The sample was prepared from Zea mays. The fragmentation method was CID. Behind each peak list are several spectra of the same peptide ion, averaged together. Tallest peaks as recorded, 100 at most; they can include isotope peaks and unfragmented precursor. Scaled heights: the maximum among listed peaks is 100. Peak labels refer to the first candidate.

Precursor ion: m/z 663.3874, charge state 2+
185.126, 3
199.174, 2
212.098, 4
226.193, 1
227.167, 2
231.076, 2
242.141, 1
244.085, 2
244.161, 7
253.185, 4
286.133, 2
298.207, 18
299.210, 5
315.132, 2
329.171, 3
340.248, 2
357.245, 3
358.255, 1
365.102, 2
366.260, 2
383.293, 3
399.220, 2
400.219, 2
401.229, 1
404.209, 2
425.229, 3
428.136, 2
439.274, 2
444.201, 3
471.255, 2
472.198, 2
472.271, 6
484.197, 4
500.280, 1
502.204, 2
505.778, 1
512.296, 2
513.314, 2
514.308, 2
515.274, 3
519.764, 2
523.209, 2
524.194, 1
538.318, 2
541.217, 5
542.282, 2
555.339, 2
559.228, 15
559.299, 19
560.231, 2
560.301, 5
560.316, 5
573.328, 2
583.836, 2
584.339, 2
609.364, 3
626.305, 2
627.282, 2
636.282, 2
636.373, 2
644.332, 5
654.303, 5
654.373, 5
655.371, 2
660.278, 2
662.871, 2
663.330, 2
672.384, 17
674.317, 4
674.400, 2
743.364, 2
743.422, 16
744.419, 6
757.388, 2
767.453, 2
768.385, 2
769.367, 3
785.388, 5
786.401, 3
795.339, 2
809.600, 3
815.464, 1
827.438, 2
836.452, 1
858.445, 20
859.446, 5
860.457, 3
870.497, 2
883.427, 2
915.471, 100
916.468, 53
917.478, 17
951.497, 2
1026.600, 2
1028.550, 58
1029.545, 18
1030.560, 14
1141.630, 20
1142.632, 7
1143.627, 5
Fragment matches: 244.161 (y2), 357.245 (y3), 472.271 (y4), 559.299 (y5), 672.384 (y6), 743.422 (y7), 858.445 (y8), 915.471 (y9), 1028.550 (y10), 1141.630 (y11), 185.126 (b2), 298.207 (b3), 654.373 (b7), 767.453 (b8), 542.282 (y5-NH3), 505.778 (y10-H2O 2+), 951.497 (b10-H2O), 244.085 (int(GDA)), 286.133 (int(LGD)), 399.220 (int(LLGD)), 299.210 (b3 M+1), 358.255 (y3 M+1), 560.301 (y5 M+1), 655.371 (b7 M+1), 744.419 (y7 M+1), 859.446 (y8 M+1), 860.457 (y8 M+2), 916.468 (y9 M+1), 917.478 (y9 M+2), 1029.545 (y10 M+1), 1030.560 (y10 M+2), 1142.632 (y11 M+1), 1143.627 (y11 M+2)
Proposed peptide: ALLLGDAISDLPK
How sure: 99%
Calculated mass: 1324.7602 Da; Bond coverage: 10 of 12; Protein's organism: Zea mays; Order not fixed by the main ion series: A1-L2, P12-K13